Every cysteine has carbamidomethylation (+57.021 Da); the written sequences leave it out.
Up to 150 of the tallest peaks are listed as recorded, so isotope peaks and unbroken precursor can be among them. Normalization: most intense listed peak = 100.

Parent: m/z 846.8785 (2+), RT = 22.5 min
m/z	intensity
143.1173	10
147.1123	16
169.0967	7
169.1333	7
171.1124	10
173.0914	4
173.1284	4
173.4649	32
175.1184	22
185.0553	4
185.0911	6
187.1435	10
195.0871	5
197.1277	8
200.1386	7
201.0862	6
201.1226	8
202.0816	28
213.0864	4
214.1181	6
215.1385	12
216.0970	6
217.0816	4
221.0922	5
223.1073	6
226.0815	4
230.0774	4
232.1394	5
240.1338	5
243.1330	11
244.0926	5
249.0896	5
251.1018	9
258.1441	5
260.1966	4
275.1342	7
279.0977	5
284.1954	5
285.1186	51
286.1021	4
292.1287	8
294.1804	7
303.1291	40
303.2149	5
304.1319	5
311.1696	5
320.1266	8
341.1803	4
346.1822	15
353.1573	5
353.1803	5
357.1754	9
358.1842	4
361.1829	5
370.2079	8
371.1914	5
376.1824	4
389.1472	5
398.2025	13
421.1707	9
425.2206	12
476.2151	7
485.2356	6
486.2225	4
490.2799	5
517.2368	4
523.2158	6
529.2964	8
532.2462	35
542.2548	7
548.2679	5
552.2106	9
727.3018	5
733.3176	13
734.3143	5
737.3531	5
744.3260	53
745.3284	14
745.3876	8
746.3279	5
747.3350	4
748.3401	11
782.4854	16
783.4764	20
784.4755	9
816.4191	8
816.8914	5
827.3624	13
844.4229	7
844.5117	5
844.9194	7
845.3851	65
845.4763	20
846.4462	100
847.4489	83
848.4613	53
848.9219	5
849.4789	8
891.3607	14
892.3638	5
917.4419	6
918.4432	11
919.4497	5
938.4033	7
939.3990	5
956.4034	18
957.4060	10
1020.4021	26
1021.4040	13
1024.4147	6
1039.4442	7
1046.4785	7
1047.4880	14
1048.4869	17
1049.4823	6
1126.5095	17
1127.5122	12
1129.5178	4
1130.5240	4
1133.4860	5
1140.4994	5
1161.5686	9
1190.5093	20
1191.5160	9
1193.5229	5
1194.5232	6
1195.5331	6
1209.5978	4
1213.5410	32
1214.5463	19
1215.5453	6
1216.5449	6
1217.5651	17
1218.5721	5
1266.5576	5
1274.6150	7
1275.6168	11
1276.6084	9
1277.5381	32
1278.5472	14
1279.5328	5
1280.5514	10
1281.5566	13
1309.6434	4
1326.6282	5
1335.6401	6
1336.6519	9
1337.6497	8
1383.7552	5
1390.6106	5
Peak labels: y1 at 175.1184, b2-NH3 at 185.0553, b2 at 202.0816, y2 at 232.1394, internal ISG-H2O at 240.1338, internal ISG at 258.1441, a3 at 275.1342, b3-H2O at 285.1186, b3-NH3 at 286.1021, b3 at 303.1291, b3 isotope at 304.1319, y3 at 346.1822, b4-H2O at 398.2025, b5-H2O at 485.2356, b5-NH3 at 486.2225, y5 at 532.2462, b6-H2O at 542.2548, y7-NH3 at 727.3018, y7 at 744.3260, y7 isotope at 745.3284, y7 2nd isotope at 746.3279, y7 3rd isotope at 747.3350, y8-CH4SO at 827.3624, y8 at 891.3607, y8 isotope at 892.3638, y9-CH4SO at 956.4034, y9-CH4SO isotope at 957.4060, y9 at 1020.4021, y9 isotope at 1021.4040, b10 at 1046.4785, y11-CH4SO at 1126.5095, y11-CH4SO isotope at 1127.5122, y10 at 1133.4860, y11 at 1190.5093, y11 isotope at 1191.5160, y12-CH4SO at 1213.5410, y12-CH4SO isotope at 1214.5463, y12-CH4SO 2nd isotope at 1215.5453, y12-CH4SO 3rd isotope at 1216.5449, y12 at 1277.5381, y12 isotope at 1278.5472, y13-CH4SO at 1326.6282, y13 at 1390.6106
First choice: SNTISGIEM(ox)PDGENGR [confident]
Formula: C66H109N21O29S
Intensity explained: 37%
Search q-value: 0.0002
Observed mass: 1691.742 Da
Order not shown by the fragments: S1-N2, G12-E13

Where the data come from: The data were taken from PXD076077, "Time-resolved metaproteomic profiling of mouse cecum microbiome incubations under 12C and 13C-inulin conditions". The peptides come from proteins digested with trypsin. The instrument was Orbitrap Fusion, and the fragmentation method was HCD.